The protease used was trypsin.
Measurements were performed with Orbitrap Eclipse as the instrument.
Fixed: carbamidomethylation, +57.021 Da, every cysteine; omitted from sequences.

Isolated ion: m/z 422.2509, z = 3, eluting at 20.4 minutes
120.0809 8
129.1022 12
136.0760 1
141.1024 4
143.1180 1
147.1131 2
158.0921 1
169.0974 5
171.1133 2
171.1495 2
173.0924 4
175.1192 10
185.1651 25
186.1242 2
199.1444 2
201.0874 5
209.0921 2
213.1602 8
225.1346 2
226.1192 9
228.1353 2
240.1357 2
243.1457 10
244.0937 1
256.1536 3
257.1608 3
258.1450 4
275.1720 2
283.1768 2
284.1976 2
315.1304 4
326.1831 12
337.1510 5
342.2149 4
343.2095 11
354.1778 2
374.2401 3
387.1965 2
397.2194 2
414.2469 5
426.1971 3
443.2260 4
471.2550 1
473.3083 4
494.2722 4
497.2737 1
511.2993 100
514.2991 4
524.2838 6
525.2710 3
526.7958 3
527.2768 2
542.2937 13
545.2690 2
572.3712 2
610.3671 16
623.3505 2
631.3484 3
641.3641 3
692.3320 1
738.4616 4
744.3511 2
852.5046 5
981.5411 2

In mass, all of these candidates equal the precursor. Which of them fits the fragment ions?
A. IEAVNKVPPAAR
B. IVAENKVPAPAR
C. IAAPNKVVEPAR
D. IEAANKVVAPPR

Answer: B

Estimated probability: 99%
Matched peaks: 175.12: y1+, 343.21: y3+, 414.25: y4+, 511.30: y5+, 256.15: y5++, 610.37: y6+, 738.46: y7+, 852.50: y8+, 981.54: y9+, 526.80: y10++, 213.16: b2+, 284.20: b3+, 158.09: y1-NH3+, 326.18: y3-NH3+, 397.22: y4-NH3+, 494.27: y5-NH3+, 185.17: a2+, 141.10: int PA-CO, 143.12: int VA-CO, 169.10: int PA, 171.11: int VA, 173.09: int AE-CO, 201.09: int AE, 240.14: int APA, 243.15: int NK, 244.09: int EN, 315.13: int AEN, 342.21: int NKV, 443.23: int AENK, 471.26: int ENKV